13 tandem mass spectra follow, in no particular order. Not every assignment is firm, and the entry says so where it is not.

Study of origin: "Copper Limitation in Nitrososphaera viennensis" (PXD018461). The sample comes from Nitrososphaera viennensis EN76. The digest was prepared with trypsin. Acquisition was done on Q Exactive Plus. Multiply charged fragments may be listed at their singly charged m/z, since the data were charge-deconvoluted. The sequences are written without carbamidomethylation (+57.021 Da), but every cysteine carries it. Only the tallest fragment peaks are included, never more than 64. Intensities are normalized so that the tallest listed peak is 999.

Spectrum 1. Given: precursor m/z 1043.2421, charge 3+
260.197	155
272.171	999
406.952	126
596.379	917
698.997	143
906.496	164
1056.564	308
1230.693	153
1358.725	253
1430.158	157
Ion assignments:
260.197  y2+
596.379  y6+
1056.564  y10+
906.496  b8+
Sequences that fit:
1. KVAEIHEVPAGIVEAQVTSIMTDLPPAAIK	60%
2. something unlisted	40%

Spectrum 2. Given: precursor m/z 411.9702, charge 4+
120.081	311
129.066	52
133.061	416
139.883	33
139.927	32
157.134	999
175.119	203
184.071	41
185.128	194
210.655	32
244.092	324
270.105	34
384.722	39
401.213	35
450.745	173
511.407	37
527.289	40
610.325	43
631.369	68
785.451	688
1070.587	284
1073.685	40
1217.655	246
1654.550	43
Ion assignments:
175.119  y1+
785.451  y6+
450.745  y7++
1070.587  y9+
1217.655  y10+
185.128  b2+
631.369  y5-NH3+
384.722  y6-NH3++
527.289  y9-NH3++
157.134  a2+
244.092  int DQ
120.081  immonium F
Sequences that fit:
1. ALDQFGIDHGLFRR	90%
PTMs: none
Order not fixed by the main ion series: A1-L2, D3-Q4, G6-I7, H9-R13

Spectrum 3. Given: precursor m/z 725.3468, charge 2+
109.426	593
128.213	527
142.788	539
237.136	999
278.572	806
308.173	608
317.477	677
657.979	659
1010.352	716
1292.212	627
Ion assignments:
237.136  b2+
308.173  b3+
Sequences that fit:
1. VHAYLPTCM[+15.9949]DVK	60%
2. something unlisted	40%

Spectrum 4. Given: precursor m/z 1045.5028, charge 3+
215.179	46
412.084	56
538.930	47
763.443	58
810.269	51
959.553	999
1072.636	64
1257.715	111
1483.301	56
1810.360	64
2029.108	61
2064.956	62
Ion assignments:
763.443  y7+
959.553  y9+
1072.636  y10+
1257.715  y12+
Sequences that fit:
1. GTQYYAEACLDAGCAFVNAIPVFIASTPK	60%
2. something unlisted	40%

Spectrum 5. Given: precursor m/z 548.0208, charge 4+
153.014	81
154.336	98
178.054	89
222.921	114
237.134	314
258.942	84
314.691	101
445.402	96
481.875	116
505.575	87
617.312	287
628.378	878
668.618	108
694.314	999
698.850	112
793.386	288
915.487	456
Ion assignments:
628.378  y5+
314.691  y5++
915.487  y8+
617.312  y11++
698.850  y12++
237.134  b2+
694.314  b6+
793.386  b7+
Sequences that fit:
1. VHNVEDVYGNFSEAPVERK	90%
PTMs: none
Order not fixed by the main ion series: V1-H2, N3-D6, G9-F11, S12-A14, P15-K19

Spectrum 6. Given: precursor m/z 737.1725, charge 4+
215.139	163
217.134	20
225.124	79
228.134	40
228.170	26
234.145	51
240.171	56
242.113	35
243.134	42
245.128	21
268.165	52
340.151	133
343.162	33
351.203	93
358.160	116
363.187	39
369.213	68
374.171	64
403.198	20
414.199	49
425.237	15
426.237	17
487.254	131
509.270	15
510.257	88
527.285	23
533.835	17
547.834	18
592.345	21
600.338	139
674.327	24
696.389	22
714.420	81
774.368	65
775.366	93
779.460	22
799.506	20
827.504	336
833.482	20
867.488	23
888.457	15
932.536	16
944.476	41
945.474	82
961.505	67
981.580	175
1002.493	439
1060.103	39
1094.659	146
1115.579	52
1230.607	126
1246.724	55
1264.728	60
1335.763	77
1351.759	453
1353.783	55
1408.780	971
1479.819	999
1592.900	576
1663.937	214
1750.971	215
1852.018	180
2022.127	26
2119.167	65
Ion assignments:
779.460  y6+
592.345  y10++
1351.759  y12+
1408.780  y13+
1479.819  y14+
1592.900  y15+
1663.937  y16+
1750.971  y17+
1852.018  y18+
2022.127  y20+
2119.167  y21+
1060.103  y21++
228.170  b2+
714.420  b6+
827.504  b7+
981.580  b9+
1094.659  b10+
547.834  b10++
1353.783  b13+
932.536  y8-NH3+
228.134  b4-NH3++
1264.728  b12-H2O+
1335.763  b13-H2O+
799.506  a7+
215.139  int IT
217.134  int PF-CO
225.124  int EI-H2O
243.134  int EI
245.128  int PF
268.165  int IPG
369.213  int PGIT
374.171  int PFE
403.198  int PAYA
487.254  int PFEI
527.285  int PGITSA
600.338  int PFEII
Sequences that fit:
1. KVPFEIIPGITSAIAGPAYAGIPLTHRR	99%
PTMs: none
Order not fixed by the main ion series: K1-V2, P3-I6, P17-A18, Y19-I22, P23-R28

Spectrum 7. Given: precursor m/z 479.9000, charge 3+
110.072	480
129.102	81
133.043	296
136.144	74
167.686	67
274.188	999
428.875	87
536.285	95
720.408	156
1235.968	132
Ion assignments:
274.188  y2+
536.285  y4+
720.408  y6+
133.043  a1+
110.072  immonium H
Sequences that fit:
1. CPWHHALFDVR	90%
PTMs: only the fixed ones
Order not fixed by the main ion series: C1-H5, A6-L7, F8-D9, V10-R11

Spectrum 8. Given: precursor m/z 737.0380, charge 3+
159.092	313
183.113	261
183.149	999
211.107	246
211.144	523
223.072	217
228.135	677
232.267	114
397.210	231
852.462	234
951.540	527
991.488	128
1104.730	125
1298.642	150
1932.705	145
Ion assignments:
852.462  y6+
951.540  y7+
1298.642  y10+
991.488  y16++
228.135  b2+
211.107  b2-NH3+
183.149  int PI-CO
211.144  int PI
397.210  int PIAD
159.092  immonium W
Sequences that fit:
1. LNPIADWTSEMVWDYIKK	60%
2. something unlisted	40%

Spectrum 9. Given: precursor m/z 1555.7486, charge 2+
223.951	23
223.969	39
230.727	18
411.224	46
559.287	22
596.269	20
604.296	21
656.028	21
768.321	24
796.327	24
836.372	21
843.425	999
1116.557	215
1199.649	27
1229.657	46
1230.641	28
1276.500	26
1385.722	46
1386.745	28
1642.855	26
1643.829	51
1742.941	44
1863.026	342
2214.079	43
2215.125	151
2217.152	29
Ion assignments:
411.224  y3+
843.425  y7+
1116.557  y10+
1229.657  y11+
1385.722  y13+
1642.855  y15+
796.327  b7+
768.321  a7+
596.269  int PSTFY
Sequences that fit:
1. MYESDGITPDFLVEQGVISSVPSTFYTK	90%
PTMs: none
Order not fixed by the main ion series: M1-I7, T8-V13, E14-Q15, G16-V17, S19-V21, P22-F25, Y26-K28

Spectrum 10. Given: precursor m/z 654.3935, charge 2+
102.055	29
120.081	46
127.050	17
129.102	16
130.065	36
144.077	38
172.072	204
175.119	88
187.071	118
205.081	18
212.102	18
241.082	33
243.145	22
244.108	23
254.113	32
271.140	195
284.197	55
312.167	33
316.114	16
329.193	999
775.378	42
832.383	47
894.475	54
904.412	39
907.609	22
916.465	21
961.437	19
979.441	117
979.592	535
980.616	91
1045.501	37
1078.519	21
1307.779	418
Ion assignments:
175.119  y1+
329.193  y3+
284.197  b3+
979.592  b9+
312.167  y3-NH3+
894.475  y8-NH3+
1307.779  prec+
Sequences that fit:
1. LGLIPLRTDPGR	90%
PTMs: none
Order not fixed by the main ion series: L1-L3, I4-D9, P10-G11

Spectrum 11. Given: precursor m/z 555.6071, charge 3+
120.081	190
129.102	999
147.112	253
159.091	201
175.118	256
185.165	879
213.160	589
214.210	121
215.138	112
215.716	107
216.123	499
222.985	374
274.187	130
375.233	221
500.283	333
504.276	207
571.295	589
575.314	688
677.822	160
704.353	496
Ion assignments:
175.118  y1+
274.187  y2+
375.233  y3+
504.276  y4+
575.314  y5+
704.353  y6+
677.822  y11++
120.081  immonium F
Sequences that fit:
1. NPVDRFTMEAETVR	99%
PTMs: none
Order not fixed by the main ion series: N1-V3, D4-M8

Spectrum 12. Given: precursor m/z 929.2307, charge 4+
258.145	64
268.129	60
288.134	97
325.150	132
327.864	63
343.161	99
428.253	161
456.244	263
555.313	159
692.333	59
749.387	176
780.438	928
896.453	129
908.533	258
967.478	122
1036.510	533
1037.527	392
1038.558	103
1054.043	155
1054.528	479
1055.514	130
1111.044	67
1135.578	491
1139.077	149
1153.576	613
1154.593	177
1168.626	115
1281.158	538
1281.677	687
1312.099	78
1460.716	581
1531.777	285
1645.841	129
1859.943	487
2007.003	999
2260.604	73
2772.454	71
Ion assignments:
780.438  y6+
908.533  y7+
1168.626  y9+
1460.716  y11+
1531.777  y12+
1859.943  y16+
2007.003  y17+
1281.158  y23++
749.387  b7+
896.453  b8+
967.478  b9+
1054.528  b10+
1153.576  b11+
1036.510  b10-H2O+
1135.578  b11-H2O+
258.145  int EK
343.161  int PTSG
456.244  int PTSGL
555.313  int PTSGLV
Sequences that fit:
1. KVASFDTFASVPTSGLVFGSALAYEMEKPFVYVR	90%
PTMs: none
Order not fixed by the main ion series: K1-T7, P12-V17, G19-L22, Y24-E25, M26-E27, P29-R34

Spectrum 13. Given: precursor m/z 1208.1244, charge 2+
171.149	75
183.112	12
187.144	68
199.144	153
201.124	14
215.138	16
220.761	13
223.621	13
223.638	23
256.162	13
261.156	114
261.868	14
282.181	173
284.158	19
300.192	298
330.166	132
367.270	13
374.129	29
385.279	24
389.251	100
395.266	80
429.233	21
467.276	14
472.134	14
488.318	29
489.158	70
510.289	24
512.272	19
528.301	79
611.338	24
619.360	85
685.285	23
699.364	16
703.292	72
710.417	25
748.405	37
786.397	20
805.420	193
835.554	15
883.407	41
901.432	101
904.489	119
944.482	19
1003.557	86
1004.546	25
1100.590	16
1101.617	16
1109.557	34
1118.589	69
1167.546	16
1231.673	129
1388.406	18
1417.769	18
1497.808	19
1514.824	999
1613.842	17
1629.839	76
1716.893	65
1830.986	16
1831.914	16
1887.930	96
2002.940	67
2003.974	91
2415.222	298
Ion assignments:
261.156  y2+
389.251  y3+
488.318  y4+
619.360  y5+
748.405  y6+
805.420  y7+
904.489  y8+
1003.557  y9+
1118.589  y10+
1231.673  y11+
1417.769  y13+
1514.824  y14+
1629.839  y15+
1716.893  y16+
1887.930  y18+
944.482  y18++
199.144  b2+
300.192  b3+
528.301  b5+
699.364  b7+
786.397  b8+
901.432  b9+
1100.590  y10-H2O+
1497.808  y14-NH3+
282.181  b3-H2O+
395.266  b4-H2O+
510.289  b5-H2O+
883.407  b9-H2O+
1167.546  b12-NH3+
171.149  a2+
183.112  int VT-H2O
187.144  int TI-CO
201.124  int VT
215.138  int TI
284.158  int PSV
330.166  int TID
374.129  int DGNS
429.233  int VTID
512.272  int PSVLD
611.338  int PSVLDV
Sequences that fit:
1. VVTIDGNSDPSVLDVVGEMVKNK	99%
PTMs: none
Order not fixed by the main ion series: I4-D5, G6-N7, S11-V12, N22-K23